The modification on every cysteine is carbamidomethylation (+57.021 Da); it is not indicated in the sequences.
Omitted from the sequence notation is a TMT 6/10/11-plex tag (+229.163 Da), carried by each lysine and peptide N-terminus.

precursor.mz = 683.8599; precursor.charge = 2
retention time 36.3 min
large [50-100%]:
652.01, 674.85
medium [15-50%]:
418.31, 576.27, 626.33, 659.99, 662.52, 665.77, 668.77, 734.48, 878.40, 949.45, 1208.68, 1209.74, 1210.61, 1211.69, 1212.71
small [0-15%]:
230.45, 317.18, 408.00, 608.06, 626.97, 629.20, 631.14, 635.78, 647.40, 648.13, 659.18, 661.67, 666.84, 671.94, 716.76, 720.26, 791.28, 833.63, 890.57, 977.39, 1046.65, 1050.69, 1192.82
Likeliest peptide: STASASVGSSAGR (secure, 99%)
Formula: C51[13C]4H96N17[15N]O22 | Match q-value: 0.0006 | Organism: Paratrimastix pyriformis | Observed mass: 1365.705 Da | Cleavage: one end was not made by the enzyme | Residues the ladder does not order: S10-G12
Peak assignments:
317.18 b1
418.31 b2
576.27 b4
629.20 b5-H2O
647.40 b5
674.85 parent-H2O^2+
720.26 y8
734.48 b6
791.28 y9
833.63 b7
878.40 y10
890.57 b8
949.45 y11
977.39 b9
1046.65 b10-H2O
1050.69 y12
1192.82 b12

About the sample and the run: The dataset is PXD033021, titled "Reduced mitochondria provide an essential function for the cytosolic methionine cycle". Taxonomy: Paratrimastix pyriformis. Sample details: material: cells; tmt channels: differential centrifugation subcellular fractions (LOPIT). Enzyme used for proteolysis: trypsin. MS/MS on Orbitrap Fusion, fragmentation by CID. The fragment scans are low resolution (about ±0.5 m/z).